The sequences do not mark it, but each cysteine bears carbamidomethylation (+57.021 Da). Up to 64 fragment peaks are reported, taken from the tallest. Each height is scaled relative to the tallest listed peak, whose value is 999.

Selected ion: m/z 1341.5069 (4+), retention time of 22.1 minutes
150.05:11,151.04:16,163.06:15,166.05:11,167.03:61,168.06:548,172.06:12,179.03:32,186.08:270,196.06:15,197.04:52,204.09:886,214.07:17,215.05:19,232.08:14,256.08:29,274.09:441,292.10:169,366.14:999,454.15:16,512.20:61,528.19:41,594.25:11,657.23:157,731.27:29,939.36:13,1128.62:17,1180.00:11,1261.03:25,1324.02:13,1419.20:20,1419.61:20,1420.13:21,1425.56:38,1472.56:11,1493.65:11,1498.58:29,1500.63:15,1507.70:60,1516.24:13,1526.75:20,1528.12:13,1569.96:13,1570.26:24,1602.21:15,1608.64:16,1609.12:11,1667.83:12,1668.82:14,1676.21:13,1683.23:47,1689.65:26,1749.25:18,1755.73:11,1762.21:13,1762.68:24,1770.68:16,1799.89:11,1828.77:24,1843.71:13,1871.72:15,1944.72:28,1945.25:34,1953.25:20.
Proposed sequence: no peptide assigned
Precursor neutral mass: 5361.998 Da

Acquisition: Proteins were cut into peptides with trypsin. Fragmentation mode: HCD.